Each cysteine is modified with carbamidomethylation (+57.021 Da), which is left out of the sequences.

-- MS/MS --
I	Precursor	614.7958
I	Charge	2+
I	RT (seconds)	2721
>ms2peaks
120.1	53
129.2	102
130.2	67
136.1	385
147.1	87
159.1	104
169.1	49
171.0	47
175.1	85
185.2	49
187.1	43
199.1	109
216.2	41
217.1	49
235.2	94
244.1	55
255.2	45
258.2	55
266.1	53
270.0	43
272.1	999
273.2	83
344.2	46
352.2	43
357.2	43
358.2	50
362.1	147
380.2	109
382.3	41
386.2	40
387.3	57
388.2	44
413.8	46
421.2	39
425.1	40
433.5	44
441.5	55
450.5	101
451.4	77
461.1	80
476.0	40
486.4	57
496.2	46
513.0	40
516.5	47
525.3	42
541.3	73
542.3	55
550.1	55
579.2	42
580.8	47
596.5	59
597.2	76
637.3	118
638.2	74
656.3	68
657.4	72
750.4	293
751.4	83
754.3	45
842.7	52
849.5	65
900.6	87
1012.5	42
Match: ESYVLSYDPR
Reliability: 99%
Mods: none; Theoretical neutral mass: 1227.5772 Da; Error: -0.1 ppm; Matched intensity: 49%; Bond coverage: 7 of 9; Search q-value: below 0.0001; From protein: Endonuclease G, mitochondrial (Endog, O08600); Position in protein: 76-85; Organism: Mus musculus; Precursor neutral mass: 1227.577 Da
Marked peaks: 136.1 (Y immonium) | 175.1 (y1) | 199.1 (b2-H2O) | 217.1 (b2) | 255.2 (y2-NH3) | 272.1 (y2) | 352.2 (a3) | 362.1 (b3-H2O) | 380.2 (b3) | 387.3 (y3) | 461.1 (b4-H2O) | 637.3 (y5) | 750.4 (y6) | 751.4 (y6 iso1) | 849.5 (y7) | 1012.5 (y8)

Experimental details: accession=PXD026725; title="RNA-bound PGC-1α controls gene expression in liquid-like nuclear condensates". Material from Mus musculus was analysed. The digest was prepared with trypsin. Fragment tolerance: 0.5 m/z.